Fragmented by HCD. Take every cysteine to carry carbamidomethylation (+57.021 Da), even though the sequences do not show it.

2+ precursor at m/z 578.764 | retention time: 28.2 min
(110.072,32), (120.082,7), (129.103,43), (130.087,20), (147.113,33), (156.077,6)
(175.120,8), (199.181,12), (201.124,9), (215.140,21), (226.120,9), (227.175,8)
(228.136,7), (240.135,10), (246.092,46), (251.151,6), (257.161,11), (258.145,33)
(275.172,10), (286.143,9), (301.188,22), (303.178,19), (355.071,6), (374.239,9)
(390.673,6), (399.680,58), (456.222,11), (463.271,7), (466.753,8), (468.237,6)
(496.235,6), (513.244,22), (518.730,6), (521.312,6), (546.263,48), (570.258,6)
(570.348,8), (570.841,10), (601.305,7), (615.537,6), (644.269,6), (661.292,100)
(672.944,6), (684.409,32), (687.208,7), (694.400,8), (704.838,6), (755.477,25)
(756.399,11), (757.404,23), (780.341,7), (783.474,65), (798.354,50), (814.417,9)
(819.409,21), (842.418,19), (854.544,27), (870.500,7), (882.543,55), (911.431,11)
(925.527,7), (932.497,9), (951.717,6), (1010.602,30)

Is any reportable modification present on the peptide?
Yes, it has deamidation on N5.

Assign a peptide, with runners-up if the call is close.
MNLHN[Deamidated]NEAGR
Estimated probability: 98%
Alternative assignments: none found

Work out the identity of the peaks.
110.072 = immonium H, 175.120 = y1, 246.092 = b2, 303.178 = y3, 390.673 = y7-H2O 2+, 399.680 = y7 2+, 456.222 = y8 2+, 468.237 = a4, 496.235 = b4, 513.244 = y9 2+, 546.263 = y5, 644.269 = y6-NH3, 661.292 = y6, 780.341 = y7-H2O, 798.354 = y7, 911.431 = y8

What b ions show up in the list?
b2 and b4.

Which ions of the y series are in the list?
y1, y3, y5, y6, y7, y8 and y9.

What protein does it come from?
Protein Wnt-7b (WNT7B, P56706), residues 180 to 189; the same sequence is also encoded elsewhere (other genes: 6).

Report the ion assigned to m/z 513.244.
Peak m/z 513.244 -> y9 2+: the last 9 residues (NLHNNEAGR), charge 2+.